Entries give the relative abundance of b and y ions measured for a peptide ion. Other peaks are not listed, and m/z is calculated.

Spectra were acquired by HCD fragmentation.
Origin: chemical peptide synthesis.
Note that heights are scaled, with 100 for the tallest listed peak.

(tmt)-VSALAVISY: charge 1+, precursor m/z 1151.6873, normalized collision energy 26
329.239 7 b1
416.271 4 b2
487.308 11 b3
600.392 28 b4
671.429 57 b5
770.497 100 b6
883.581 77 b7
970.613 29 b8

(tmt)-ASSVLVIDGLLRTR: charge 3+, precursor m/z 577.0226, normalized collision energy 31
175.119 5 y1
276.167 2 y2
301.207 1 b1
358.232 100 y6²⁺
415.746 2 y7²⁺
472.288 3 y8²⁺
475.271 3 b3
521.822 1 y9²⁺
545.352 1 y4
574.340 14 b4
578.364 1 y10²⁺
671.414 1 y12²⁺
687.424 24 b5
714.930 3 y13²⁺
715.457 8 y6
727.451 3 b12²⁺
777.974 6 b13²⁺
786.492 27 b6
830.484 4 y7
899.576 2 b7
943.568 2 y8
1014.603 35 b8
1071.625 1 b9

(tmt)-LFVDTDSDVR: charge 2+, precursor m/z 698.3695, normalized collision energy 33
175.119 11 y1
274.187 100 y2
343.254 16 b1
476.246 16 y4
490.323 12 b2
589.391 9 b3
692.321 14 y6
704.418 22 b4
805.466 3 b5
807.348 3 y7
906.416 4 y8
920.493 18 b6
1007.525 2 b7
1053.485 12 y9
1122.552 51 b8
1221.620 2 b9

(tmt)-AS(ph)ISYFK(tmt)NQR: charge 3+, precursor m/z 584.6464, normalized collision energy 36
175.119 100 y1
301.207 41 b1
303.178 15 y2
387.743 9 y4²⁺
417.220 10 y3
461.277 27 y5²⁺
468.206 17 b2
542.809 45 y6²⁺
586.325 60 y7²⁺
642.867 73 y8²⁺
668.359 20 b7²⁺
789.410 18 b9²⁺
1171.642 7 y7

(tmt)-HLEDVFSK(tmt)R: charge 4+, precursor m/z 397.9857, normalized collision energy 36
175.119 16 y1
184.118 17 b1²⁺
240.660 3 b2²⁺
266.692 2 y2²⁺
305.182 5 b3²⁺
310.208 7 y3²⁺
362.695 14 b4²⁺
367.229 100 b1
383.742 24 y4²⁺
433.276 39 y5²⁺
480.313 12 b2
490.790 32 y6²⁺
555.311 22 y7²⁺
609.356 4 b3
611.853 4 y8²⁺
619.409 1 y3
724.383 8 b4
766.477 1 y4
823.451 4 b5